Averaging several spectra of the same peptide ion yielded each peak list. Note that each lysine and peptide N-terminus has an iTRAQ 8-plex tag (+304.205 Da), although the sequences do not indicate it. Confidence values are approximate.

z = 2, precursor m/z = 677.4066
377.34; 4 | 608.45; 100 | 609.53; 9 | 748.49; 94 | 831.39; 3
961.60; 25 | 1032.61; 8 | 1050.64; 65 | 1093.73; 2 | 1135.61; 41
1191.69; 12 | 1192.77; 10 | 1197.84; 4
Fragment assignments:
* 961.60 = y6-NH3
Matches:
#1 AQAGDKR, probability 0.60

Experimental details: The sample was prepared from Arabidopsis thaliana. Fragmented by CID. Fragment m/z values are accurate only to about 0.5.